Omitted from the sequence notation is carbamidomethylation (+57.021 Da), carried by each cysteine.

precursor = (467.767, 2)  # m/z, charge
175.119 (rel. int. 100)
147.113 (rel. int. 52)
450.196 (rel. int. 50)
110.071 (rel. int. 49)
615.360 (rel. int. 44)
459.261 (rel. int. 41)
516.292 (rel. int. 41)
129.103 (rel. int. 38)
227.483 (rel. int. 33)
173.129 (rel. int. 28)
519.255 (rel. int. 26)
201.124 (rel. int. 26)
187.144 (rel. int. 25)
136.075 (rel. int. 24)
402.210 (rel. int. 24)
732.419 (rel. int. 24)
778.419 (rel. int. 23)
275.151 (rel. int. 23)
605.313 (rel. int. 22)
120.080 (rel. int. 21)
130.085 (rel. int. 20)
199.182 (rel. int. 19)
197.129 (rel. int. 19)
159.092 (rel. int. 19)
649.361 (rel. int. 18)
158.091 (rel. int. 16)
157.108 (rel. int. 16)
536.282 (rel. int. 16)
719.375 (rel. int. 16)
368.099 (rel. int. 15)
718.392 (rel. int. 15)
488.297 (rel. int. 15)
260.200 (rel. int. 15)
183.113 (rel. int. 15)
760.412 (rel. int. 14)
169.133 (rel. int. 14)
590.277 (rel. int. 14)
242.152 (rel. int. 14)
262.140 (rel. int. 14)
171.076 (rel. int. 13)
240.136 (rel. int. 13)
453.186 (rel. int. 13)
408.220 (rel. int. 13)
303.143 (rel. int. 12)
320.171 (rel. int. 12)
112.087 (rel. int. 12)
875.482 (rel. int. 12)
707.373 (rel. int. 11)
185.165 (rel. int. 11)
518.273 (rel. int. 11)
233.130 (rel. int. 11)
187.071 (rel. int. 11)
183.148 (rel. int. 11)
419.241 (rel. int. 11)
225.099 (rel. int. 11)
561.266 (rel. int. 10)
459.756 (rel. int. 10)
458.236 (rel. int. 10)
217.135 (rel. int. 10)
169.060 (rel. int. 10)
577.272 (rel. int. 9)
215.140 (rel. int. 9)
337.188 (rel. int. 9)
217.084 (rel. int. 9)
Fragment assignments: 175.119 y1, 419.241 y3, 615.360 y5, 778.419 y6, 320.171 b2, 516.292 b4, 760.412 b6, 157.108 y1-H2O, 158.091 y1-NH3, 402.210 y3-NH3, 303.143 b2-NH3, 488.297 a4, 732.419 a6, 112.087 immonium R-NH3, 120.080 immonium F, 136.075 immonium Y
What it could be:
- RYPVPFR [0.95]
Mods: none | Monoisotopic mass: 933.5185 Da | Explained intensity: 32% | Bond coverage: 4 of 6 | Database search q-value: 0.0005 | Protein match: UDP-glucuronosyltransferase (UGT1A1, A7YWD3) | Position in protein: 78-84 | Organism: Bos taurus | Precursor neutral mass: 933.519 Da | Stretches of unproven order: P3-V4, P5-F6

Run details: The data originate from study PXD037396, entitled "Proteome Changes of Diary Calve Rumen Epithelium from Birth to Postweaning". Biological source: Bos taurus. Recorded for this sample: strain: Holstein; material: rumen epithelium. The sample was digested using trypsin. Instrument: Q Exactive HF, HCD.